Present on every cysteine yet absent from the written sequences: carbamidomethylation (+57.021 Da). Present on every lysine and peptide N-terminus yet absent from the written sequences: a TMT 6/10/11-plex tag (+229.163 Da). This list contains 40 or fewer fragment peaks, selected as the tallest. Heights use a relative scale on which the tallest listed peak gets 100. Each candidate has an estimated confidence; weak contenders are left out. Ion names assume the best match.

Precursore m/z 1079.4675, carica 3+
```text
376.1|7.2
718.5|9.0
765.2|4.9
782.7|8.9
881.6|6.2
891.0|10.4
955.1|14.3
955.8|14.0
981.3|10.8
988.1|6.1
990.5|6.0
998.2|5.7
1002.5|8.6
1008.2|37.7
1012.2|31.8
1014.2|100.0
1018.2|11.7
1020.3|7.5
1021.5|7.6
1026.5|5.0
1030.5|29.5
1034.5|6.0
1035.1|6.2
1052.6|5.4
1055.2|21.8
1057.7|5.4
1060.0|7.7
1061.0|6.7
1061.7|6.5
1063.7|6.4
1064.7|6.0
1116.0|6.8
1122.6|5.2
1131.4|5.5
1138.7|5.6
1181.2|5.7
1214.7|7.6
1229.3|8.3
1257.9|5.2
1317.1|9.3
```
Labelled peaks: 1214.7 [y7] | 718.5 [b10^2+] | 891.0 [b13^2+] | 955.8 [b14^2+] | 1012.2 [b15^2+] | 990.5 [y14-H3PO4^2+] | 1030.5 [y6-NH3 or y14-H2O^2+]
Match: HIVNHDDVFEESEELS(+79.97)S(+79.97)DEEMK (85%)
Chemical formula: C125[13C]8H206N30[15N]2O55P2S
Calculated mass: 3235.3711 Da
Protein's organism: Mus musculus

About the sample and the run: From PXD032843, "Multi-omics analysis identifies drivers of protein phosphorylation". Material from Mus musculus was analysed. Recorded for this sample: strain: Collaborative Cross strains (mixed in multiplex); material: liver; treatment: fasted 6 hours; extract: Fe-NTA phosphopeptide enrichment; multiplexed samples: male and female mice of 58 Collaborative Cross strains plus pooled reference. The protease used was trypsin. Tandem mass spectra were obtained by CID. Expect fragment mass errors of up to 0.5 m/z.